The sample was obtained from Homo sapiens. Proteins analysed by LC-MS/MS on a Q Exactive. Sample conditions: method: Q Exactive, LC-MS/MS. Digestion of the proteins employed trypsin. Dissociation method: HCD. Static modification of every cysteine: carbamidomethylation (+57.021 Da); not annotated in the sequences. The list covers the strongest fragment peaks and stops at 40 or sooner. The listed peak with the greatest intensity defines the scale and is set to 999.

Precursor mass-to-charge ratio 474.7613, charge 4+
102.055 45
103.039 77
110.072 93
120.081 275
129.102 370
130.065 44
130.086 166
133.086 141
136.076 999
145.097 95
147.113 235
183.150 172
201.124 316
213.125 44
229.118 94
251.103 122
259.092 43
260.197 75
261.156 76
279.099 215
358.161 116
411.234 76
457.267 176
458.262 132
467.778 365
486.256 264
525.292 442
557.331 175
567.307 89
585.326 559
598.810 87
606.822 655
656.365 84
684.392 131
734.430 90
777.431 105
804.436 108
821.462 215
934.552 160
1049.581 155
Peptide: KVEEVVYDLSIRGFNK, near certain
Formula: C86H138N22O26 | Monoisotopic mass: 1895.0153 Da | Mass error: +0.4 ppm | Intensity explained: 86% | Bond coverage: 9 of 15 | Protein match: Translin (TSN, Q15631) | Location: 204-219 | Protein's organism: Homo sapiens | Observed mass: 1895.016 Da
Interpreted peaks: 102.055 is imm. E, 120.081 is imm. F, 129.102 is y1-H2O, 130.086 is y1-NH3, 136.076 is imm. Y, 147.113 is y1, 201.124 is LS internal, 229.118 is VE internal, 251.103 is YD-CO internal, 259.092 is EE internal, 261.156 is y2, 279.099 is YD internal, 358.161 is VEE internal, 411.234 is y7^2+, 458.262 is a4, 467.778 is y8^2+, 486.256 is b4, 525.292 is y9^2+, 557.331 is a5, 567.307 is b5-H2O, 585.326 is b5, 606.822 is y10^2+, 656.365 is y11^2+, 684.392 is b6, 734.430 is y6, 804.436 is y7-NH3, 821.462 is y7, 934.552 is y8, 1049.581 is y9